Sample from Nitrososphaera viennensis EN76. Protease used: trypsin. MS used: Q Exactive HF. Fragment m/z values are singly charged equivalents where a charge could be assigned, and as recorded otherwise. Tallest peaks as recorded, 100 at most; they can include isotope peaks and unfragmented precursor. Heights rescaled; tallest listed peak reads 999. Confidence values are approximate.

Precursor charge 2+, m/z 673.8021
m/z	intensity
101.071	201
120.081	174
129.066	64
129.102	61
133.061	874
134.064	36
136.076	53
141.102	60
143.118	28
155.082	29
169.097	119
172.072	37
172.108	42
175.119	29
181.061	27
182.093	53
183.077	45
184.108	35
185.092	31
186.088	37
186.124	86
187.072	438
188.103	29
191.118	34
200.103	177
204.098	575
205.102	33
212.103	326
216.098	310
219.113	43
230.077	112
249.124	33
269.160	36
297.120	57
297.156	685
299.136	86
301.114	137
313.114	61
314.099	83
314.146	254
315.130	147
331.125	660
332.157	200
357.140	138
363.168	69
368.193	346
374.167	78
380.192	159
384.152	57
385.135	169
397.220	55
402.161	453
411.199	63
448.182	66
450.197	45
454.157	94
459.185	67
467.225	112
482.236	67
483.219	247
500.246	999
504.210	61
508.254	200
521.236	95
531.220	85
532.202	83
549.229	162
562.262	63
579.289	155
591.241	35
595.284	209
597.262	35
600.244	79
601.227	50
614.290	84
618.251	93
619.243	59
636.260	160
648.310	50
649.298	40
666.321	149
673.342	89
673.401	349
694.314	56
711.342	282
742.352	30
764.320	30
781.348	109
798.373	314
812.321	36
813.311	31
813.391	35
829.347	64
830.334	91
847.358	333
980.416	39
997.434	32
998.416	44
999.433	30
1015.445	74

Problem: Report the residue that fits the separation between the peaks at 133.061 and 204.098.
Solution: They sit 71.037 apart, and that matches alanine (A) (residue mass 71.037).

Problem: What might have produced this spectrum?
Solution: TNDAFSPNPAQAN (confidence 0.99)

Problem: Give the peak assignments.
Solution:
500.246	y5
133.061	y1
297.156	int PAQ
331.125	b3
204.098	y2
402.161	b4
187.072	y2-NH3
368.193	int PAQA
847.358	b8
212.103	int PN
798.373	y8
216.098	b2
711.342	y7
314.146	y3-H2O
483.219	y5-NH3
101.071	immonium Q
508.254	int PNPAQ
332.157	y3
200.103	int AQ
120.081	immonium F
385.135	b4-NH3
549.229	b5
636.260	b6
380.192	int PNPA
579.289	int PNPAQA
315.130	y3-NH3
301.114	int NDA
169.097	int PA
230.077	int ND
781.348	y8-NH3
521.236	a5
618.251	b6-H2O
830.334	b8-NH3
299.136	int SPN
531.220	b5-H2O
614.290	y6
314.099	b3-NH3
532.202	b5-NH3
374.167	a4
1015.445	b10
448.182	int NDAF
829.347	b8-H2O
411.199	int NPAQ
313.114	b3-H2O
141.102	int PA-CO
384.152	b4-H2O
694.314	y7-NH3
998.416	b10-NH3
219.113	int AF
172.108	int AQ-CO
186.088	y2-H2O
134.064	y1 isotope
184.108	int PN-CO
597.262	y6-NH3
191.118	int AF-CO
205.102	y2 isotope
997.434	b10-H2O
185.092	int SP
188.103	a2

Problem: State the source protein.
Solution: Putative Copper binding protein, plastocyanin/azurin family (NVIE_014370, A0A060HJH3), residues 43 to 55.